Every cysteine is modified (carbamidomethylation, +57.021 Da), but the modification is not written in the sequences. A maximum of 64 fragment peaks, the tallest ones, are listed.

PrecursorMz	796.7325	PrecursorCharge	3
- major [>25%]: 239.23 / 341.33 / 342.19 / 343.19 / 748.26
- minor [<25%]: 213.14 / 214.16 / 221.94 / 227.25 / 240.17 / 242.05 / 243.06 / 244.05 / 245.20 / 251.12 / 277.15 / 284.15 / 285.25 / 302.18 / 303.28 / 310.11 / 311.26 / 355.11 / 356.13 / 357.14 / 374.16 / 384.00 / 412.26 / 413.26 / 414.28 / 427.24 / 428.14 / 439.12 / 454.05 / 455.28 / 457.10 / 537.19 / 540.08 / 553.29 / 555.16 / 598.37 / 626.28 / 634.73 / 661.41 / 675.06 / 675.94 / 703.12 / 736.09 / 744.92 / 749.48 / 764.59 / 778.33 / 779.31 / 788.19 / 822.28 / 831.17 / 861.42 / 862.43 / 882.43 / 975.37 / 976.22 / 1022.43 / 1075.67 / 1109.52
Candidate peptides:
1) THADDYKPEDLQNISSSIAKR (very strong)
Modifications: none; Molecular formula: C101H162N30O37; Monoisotopic mass: 2387.1717 Da; Precursor error: +1.7 ppm; Matched intensity: 22%; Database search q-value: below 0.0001; Source protein: Protein hit (hit, O07513); Location: 121-141; Protein's organism: Bacillus subtilis
Ion assignments: 213.14 (b4^2); 239.23 (b2); 310.11 (b3); 357.14 (y3-17); 374.16 (y3); 540.08 (b5); 661.41 (y6); 703.12 (b6); 748.26 (y7); 779.31 (y14^2); 831.17 (b7); 861.42 (y8); 862.43 (y8 iso1); 975.37 (y9); 1075.67 (y19^2)

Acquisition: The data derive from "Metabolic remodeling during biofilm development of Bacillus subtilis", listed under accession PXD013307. Species of origin: Bacillus subtilis subsp. subtilis NCIB 3610 = ATCC 6051 = DSM 10. Recorded for this sample: strain: NCIB 3610; material: pellicle biofilm cells; time: 28 h. Enzyme: trypsin. Which fragmentation method? HCD. Fragment tolerance: 0.5 m/z.